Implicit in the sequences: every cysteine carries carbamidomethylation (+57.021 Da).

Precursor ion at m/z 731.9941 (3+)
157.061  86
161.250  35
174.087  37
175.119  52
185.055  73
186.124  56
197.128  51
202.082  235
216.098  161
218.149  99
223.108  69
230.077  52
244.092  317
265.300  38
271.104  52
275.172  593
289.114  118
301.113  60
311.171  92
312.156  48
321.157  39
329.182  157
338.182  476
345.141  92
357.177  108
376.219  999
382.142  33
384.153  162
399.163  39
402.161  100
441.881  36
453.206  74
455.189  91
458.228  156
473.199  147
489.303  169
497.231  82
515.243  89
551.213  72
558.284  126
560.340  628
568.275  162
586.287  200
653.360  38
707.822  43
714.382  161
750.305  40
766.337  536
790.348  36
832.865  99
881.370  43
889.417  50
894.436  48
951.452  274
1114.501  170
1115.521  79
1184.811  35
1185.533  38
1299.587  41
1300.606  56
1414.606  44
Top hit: SNSQLSYDNAYGKPTDDYR (very high, 99%)
Intensity explained: 35%
Cleavages seen: 14 of 18
Precursor neutral mass: 2192.960 Da
Specificity: one end was not made by the enzyme
Order not shown by the fragments: S1-N2, S6-Y7, P14-D16
Ion assignments: {"175.12": "y1 +R", "338.18": "y2 +Y", "453.21": "y3 +D", "766.34": "y6 +PTD", "894.44": "y7 +K", "951.45": "y8 +G", "1114.50": "y9 +Y", "1185.53": "y10 +A", "1299.59": "y11 +N", "1414.61": "y12 +D", "707.82": "y12^2+", "832.87": "y14^2+ +SY", "889.42": "y15^2+ +L", "202.08": "b2 +SN", "289.11": "b3 +S", "321.16": "y2-17", "551.21": "y4-17", "185.06": "b2-17", "271.10": "b3-18", "399.16": "b4-18", "174.09": "a2", "301.11": "DNA internal", "311.17": "SQL-18 internal", "329.18": "SQL internal"}

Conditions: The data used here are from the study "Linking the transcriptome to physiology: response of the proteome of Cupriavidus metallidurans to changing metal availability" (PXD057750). The specimen is from Cupriavidus metallidurans CH34. Enzyme used for proteolysis: trypsin. The peptide ions were fragmented by HCD; the mass spectrometer was Orbitrap Exploris 480.